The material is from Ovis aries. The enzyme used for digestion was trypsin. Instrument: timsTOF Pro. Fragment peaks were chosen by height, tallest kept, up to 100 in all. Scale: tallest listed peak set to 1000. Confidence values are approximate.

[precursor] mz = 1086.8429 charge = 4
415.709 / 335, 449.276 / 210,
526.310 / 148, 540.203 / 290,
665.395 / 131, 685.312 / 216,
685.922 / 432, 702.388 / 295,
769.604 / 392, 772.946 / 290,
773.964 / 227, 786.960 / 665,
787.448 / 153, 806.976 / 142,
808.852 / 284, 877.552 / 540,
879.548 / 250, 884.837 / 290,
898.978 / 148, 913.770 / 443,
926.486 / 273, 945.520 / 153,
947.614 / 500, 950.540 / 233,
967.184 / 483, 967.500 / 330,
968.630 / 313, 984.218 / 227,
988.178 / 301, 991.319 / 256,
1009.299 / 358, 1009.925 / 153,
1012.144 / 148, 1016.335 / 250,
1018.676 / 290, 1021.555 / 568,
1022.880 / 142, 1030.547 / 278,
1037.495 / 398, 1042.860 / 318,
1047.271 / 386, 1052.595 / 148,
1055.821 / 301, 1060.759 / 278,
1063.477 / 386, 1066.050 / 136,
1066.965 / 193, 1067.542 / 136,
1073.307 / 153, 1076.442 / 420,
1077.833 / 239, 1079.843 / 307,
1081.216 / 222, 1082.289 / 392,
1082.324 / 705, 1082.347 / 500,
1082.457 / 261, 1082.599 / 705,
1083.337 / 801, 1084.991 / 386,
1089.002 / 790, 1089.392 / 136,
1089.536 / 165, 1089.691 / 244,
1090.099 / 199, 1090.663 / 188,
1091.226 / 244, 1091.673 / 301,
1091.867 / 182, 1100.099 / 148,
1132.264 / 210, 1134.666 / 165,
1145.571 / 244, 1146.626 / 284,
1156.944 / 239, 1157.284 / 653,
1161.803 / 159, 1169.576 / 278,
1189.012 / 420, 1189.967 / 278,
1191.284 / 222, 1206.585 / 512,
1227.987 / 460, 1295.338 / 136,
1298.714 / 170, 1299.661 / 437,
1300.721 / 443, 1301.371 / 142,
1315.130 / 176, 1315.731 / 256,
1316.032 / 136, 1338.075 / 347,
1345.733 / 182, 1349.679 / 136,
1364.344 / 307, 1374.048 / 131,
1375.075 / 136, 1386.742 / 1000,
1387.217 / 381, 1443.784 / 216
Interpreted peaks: 665.395 = b6, 786.960 = b14 2+, 877.552 = b8, 1082.347 = prec-H2O 4+, 1082.599 = prec-NH3 4+, 1091.673 = b10, 1298.714 = y36 3+, 1386.742 = y26 2+
Sequences that fit:
- LLSHTLLVTLAC[+57.0215]HLPNDFTPAVHASLDKFLANVSTVLTSK - 0.60
Measured neutral mass: 4343.342 Da